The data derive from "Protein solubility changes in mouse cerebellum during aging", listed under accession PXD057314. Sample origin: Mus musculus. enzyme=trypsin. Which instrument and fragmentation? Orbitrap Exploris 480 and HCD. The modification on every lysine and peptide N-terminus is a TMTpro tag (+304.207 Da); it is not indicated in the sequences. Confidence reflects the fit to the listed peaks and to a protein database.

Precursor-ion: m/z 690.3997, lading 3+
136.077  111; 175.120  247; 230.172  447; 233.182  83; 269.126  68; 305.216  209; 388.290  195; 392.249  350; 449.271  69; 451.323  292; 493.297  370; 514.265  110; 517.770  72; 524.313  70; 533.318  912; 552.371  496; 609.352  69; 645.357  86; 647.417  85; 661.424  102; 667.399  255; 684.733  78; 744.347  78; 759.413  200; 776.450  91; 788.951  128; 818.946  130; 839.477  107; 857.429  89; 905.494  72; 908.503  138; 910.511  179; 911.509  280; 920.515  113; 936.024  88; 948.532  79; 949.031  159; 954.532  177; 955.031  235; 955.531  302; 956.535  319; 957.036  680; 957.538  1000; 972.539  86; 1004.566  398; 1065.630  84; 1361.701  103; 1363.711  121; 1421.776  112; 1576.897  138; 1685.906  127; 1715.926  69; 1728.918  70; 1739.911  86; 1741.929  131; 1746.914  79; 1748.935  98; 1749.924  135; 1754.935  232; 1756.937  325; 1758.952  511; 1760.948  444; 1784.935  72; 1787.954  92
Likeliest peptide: STPVSLDERIDTK (confidence 0.99)
Modified residues: only the fixed ones
Formula: C77[13C]14H155N19[15N]4O30
Calculated mass: 2068.1661 Da
Precursor mass error: +5.4 ppm
Intensity explained: 33%
Cleavages seen: 8 of 12
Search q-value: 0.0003
Interpreted peaks: intact tag (305.216) | b1+ (392.249) | y1+ (451.323) | b2+ (493.297) | internal LDER (514.265) | y6-H2O++ (524.313) | y6++ (533.318) | y2+ (552.371) | b9++ (645.357) | y3+ (667.399) | b11++ (759.413) | b5+ (776.450) | y11++ (788.951) | y12++ (839.477) | b7+ (1004.566) | y6+ (1065.630) | y11+ (1576.897)